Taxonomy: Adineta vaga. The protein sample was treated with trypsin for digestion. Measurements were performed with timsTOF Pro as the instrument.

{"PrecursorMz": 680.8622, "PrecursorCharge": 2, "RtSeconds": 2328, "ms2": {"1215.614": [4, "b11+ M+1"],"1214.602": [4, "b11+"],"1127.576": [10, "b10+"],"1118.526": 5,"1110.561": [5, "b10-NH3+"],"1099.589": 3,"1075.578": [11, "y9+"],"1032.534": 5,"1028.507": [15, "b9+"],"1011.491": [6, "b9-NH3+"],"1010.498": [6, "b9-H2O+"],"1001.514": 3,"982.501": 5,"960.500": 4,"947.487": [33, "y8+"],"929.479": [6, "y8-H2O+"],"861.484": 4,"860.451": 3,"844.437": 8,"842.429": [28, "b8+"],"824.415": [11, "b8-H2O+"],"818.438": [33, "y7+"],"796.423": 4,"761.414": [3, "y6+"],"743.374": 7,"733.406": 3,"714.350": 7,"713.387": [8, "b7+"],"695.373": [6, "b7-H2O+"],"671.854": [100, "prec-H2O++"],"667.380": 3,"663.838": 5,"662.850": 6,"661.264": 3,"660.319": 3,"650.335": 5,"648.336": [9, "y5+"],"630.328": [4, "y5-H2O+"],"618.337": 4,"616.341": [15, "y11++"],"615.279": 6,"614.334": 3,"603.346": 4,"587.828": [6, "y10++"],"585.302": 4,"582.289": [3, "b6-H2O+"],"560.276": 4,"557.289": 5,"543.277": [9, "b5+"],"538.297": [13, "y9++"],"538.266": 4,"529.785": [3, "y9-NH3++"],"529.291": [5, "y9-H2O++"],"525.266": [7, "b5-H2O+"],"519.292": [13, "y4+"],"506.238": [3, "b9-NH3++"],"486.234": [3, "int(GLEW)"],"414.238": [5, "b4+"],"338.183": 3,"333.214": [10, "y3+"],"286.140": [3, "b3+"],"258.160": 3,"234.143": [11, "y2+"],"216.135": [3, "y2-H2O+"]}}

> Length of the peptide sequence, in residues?
It has 12 residues.

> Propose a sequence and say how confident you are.
EGVKEGLEWVSK 0.99

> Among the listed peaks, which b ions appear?
b3, b4, b5, b7, b8, b9, b10 and b11.

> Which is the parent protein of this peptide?
ADP-ribosylation factor-like protein 3 (OKA104_LOCUS7813, A0A818PUU3, Adineta steineri), residues 164 to 175 (other genes whose proteins hold it: 4).

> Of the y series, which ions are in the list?
y2, y3, y4, y5, y6, y7, y8, y9, y10 and y11.

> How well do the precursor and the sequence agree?
By calculation the m/z is 680.8590, which means an error of +4.7 ppm.